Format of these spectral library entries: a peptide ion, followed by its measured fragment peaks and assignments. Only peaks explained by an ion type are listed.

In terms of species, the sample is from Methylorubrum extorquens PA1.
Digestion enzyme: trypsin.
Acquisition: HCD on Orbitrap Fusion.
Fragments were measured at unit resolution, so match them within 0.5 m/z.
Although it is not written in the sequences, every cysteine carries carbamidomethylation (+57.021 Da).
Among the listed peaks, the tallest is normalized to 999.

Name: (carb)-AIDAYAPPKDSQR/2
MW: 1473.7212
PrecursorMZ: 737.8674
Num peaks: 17
157.2 65 y1-H2O
228.1 76 b2
343.1 227 b3
390.0 98 y3
414.2 871 b4
415.1 123 b4 isotope
505.5 86 y4
566.8 157 y10^2
577.3 211 b5
680.8 84 y12^2
728.9 71 prec-H2O^2
730.5 105 y6
827.5 999 y7
828.5 230 y7 isotope
898.5 291 y8
899.6 75 y8 isotope
1061.5 146 y9
Confidence: very likely, 90%